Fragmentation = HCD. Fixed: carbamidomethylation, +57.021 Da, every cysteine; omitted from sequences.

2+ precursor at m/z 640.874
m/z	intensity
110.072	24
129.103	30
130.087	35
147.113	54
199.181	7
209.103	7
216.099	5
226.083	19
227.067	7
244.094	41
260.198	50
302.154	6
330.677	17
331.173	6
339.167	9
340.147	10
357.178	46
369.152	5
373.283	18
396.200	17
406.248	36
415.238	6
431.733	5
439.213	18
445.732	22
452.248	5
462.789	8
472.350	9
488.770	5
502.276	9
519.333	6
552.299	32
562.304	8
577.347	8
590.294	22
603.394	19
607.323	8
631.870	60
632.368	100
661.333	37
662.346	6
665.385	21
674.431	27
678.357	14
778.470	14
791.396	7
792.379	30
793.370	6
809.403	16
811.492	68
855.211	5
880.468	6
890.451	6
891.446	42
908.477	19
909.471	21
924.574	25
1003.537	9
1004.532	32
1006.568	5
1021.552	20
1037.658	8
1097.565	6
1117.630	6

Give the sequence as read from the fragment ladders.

The precursor's neutral mass is 1279.733 Da, given m/z 640.874 and charge 2+.

The y series is read from the C-terminus and starts from water plus a proton (19.018):
y1 147.113: +128.095 = K
y2 260.198: +113.085 = L/I
y3 373.283: +113.085 = L/I
y4 472.350: +99.067 = V
y5 603.394: +131.044 = M
y6 674.431: +71.037 = A
y7 811.492: +137.061 = H
y8 924.574: +113.082 = L/I
y9 1037.658: +113.084 = L/I
Step from the final y ion to the whole peptide (MH+): 243.08 = a gap consistent with D + Q, or E + N, or G + W

b ladder as read from the N-terminus, with a proton (1.007) as the base:
b2 244.094: +243.087 = a gap consistent with D + Q, or E + N, or G + W
b3 357.178: +113.084 = L/I
b5 607.323: +250.145 = a gap consistent with H + L/I
b6 678.357: +71.034 = A
b7 809.403: +131.046 = M
b8 908.477: +99.074 = V
b9 1021.552: +113.075 = L/I
MH+ - H2O - last b ion: 241.18 = a gap consistent with K + L/I

Together the steps give [243.087]LLHAMVLLK, with each open stretch written as its mass. Read L as L or I.

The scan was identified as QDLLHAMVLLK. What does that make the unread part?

- QD: calculated 243.086, observed 243.087
Total: 1279.732 Da calculated, 1279.733 Da from the precursor.

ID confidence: 99%
Fragment assignments:
147.11: y1
260.20: y2
373.28: y3
472.35: y4
603.39: y5
674.43: y6
811.49: y7
406.25: y7^2
924.57: y8
462.79: y8^2
1037.66: y9
519.33: y9^2
244.09: b2
357.18: b3
607.32: b5
678.36: b6
809.40: b7
908.48: b8
1021.55: b9
129.10: y1-H2O
130.09: y1-NH3
226.08: b2-H2O
227.07: b2-NH3
339.17: b3-H2O
452.25: b4-H2O
590.29: b5-NH3
661.33: b6-NH3
330.68: b6-H2O^2
331.17: b6-NH3^2
791.40: b7-H2O
792.38: b7-NH3
396.20: b7-H2O^2
890.45: b8-H2O
891.45: b8-NH3
445.73: b8-H2O^2
1003.54: b9-H2O
1004.53: b9-NH3
502.28: b9-H2O^2
216.10: a2
631.87: prec-H2O^2
632.37: prec-NH3^2
209.10: int HA
302.15: int AMV
340.15: int HAM
415.24: int AMVL
439.21: int HAMV
110.07: imm(H)